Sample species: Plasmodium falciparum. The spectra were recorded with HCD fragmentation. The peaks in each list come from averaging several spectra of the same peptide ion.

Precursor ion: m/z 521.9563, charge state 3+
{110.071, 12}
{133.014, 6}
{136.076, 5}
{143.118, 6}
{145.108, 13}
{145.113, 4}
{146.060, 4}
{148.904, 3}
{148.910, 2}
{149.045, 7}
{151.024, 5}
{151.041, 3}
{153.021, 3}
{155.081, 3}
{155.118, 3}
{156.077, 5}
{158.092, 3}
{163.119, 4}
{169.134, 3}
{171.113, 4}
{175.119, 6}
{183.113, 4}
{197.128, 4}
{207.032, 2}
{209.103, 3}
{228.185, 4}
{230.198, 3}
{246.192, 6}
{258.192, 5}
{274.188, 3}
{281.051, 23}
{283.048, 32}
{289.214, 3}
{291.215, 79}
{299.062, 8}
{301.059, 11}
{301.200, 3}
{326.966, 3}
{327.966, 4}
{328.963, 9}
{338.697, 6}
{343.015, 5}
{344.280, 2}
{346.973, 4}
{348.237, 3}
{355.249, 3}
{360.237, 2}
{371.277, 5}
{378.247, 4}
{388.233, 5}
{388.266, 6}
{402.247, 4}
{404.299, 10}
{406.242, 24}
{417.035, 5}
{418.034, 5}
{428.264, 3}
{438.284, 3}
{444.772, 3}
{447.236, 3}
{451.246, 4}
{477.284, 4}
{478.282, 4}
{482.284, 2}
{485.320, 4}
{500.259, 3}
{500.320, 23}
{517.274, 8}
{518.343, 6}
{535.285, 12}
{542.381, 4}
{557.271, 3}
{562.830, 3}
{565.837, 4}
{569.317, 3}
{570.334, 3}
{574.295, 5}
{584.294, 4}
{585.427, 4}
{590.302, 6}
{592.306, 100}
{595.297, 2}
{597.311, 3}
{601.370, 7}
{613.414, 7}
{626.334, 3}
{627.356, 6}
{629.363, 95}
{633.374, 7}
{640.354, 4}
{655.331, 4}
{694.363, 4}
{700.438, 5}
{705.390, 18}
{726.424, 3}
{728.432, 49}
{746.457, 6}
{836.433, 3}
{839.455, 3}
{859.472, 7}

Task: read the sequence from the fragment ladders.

Given a precursor m/z of 521.9563 and a charge of 3+, the neutral mass equals 1562.847 Da.

The y series goes from the C-terminus, and its starting value is water plus a proton (19.018):
y1 291.215: +272.197 = K(+144.10)
y2 406.242: +115.027 = D
y3 535.285: +129.043 = E
y4 592.306: +57.021 = G
y5 705.390: +113.084 = L/I
y6 836.433: +131.043 = M
From the last y ion up to MH+: 727.42 = a stretch of undetermined residues

b series read N-terminus first; origin at a proton (1.007):
b1 258.192: +257.185 = L/I with the terminal +144.10
b2 371.277: +113.085 = L/I
b3 500.320: +129.043 = E
b4 629.363: +129.043 = E
b5 728.432: +99.069 = V
b6 859.472: +131.040 = M

The matched peptide reads [+144.1021]-LIEEVMIGEDK[+144.1021] and has a calculated mass of 1562.847 Da. The mass differences alone cannot distinguish L from I.

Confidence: 99%
Marked peaks: 291.215 (y1); 406.242 (y2); 535.285 (y3); 592.306 (y4); 705.390 (y5); 836.433 (y6); 258.192 (b1); 371.277 (b2); 500.320 (b3); 629.363 (b4); 728.432 (b5); 859.472 (b6); 274.188 (y1-NH3); 388.233 (y2-H2O); 517.274 (y3-H2O); 574.295 (y4-H2O); 230.198 (a1); 601.370 (a4); 700.438 (a5); 143.118 (IG-CO internal); 171.113 (IG internal); 145.108 (tag ion)